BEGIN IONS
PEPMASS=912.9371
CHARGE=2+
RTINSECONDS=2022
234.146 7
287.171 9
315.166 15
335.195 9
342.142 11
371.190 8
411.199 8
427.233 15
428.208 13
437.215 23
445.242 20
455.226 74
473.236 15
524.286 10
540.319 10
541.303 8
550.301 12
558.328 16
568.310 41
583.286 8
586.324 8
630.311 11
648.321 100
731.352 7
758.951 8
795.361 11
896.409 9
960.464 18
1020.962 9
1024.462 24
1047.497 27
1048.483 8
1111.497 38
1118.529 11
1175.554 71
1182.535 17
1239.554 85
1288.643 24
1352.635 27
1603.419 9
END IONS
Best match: GTGSGLIGASGATM(+15.99)PTDTSK - 0.99
Chemical formula: C73H125N21O31S | Theoretical neutral mass: 1823.8571 Da | Share of listed intensity explained: 81% | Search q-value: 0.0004 | Measured neutral mass: 1823.860 Da | Order not shown by the fragments: G1-L6, G11-A12, P15-D17, S19-K20
Peak assignments:
  648.321 y6
  1239.554 y13
  455.226 b6-H2O
  1175.554 y13-CH4SO
  568.310 b7-H2O
  1111.497 y11
  1047.497 y11-CH4SO
  1352.635 y14
  1024.462 y10
  1288.643 y14-CH4SO
  445.242 a6
  960.464 y10-CH4SO
  1182.535 y12
  558.328 a7
  473.236 b6
  315.166 GSGL internal
  342.142 b5-H2O
  630.311 y6-H2O
  1118.529 y12-CH4SO
  795.361 y7
  335.195 y3
  896.409 y8
  586.324 b7
  234.146 y2

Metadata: Species sampled: Homo sapiens. The study examines how the deubiquitinase USP7 and TRIM27 contribute to the non-canonical PRC1.1 Polycomb complex in leukemia cells. GFP-tagged Polycomb subunits or USP7 were pulled down from K562 nuclear extracts, and interactors were quantified label-free. Pull-downs compared USP7 inhibitor (P22077) treatment with DMSO vehicle. Sample conditions: strain: K562; genotype: expressing GFP-RING1B; treatment: vehicle (DMSO); extract: GFP-Trap pull-down. Cleavage enzyme: trypsin. Spectra from Q Exactive, fragmentation method HCD.